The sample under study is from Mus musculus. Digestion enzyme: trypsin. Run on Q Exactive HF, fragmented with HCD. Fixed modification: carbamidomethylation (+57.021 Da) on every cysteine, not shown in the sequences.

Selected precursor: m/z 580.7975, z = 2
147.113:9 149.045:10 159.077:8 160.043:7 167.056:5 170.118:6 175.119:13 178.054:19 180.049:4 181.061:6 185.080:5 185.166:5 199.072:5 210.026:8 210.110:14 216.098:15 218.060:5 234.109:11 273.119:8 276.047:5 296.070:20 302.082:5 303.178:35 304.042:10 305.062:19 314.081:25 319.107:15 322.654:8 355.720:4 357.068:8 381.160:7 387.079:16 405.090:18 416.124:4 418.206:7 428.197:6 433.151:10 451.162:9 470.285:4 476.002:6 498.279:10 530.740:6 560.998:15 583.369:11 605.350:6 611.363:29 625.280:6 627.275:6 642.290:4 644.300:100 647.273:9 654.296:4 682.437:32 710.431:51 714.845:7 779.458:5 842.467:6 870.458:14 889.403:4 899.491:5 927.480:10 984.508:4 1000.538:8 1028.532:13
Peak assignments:
ion	m/z
y2	234.109
y4	451.162
b5	498.279
b6	611.363
b7	710.431
b7 2+	355.720
b8	870.458
b9	927.480
b10	1028.532
y2-H2O	216.098
y3-H2O	273.119
y4-H2O	433.151
a5	470.285
a6	583.369
a7	682.437
a8	842.467
a9	899.491
a10	1000.538
int(CGT)	319.107
Call: RGNGLLVCGTN - 99%
Modifications: only the fixed ones; Molecular formula: C46H81N17O16S; Monoisotopic mass: 1159.5768 Da; Precursor mass error: +3.1 ppm; Bond coverage: 6 of 10; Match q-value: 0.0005; Protein's organism: Mus musculus; Measured neutral mass: 1159.580 Da; Specificity: one end was not made by the enzyme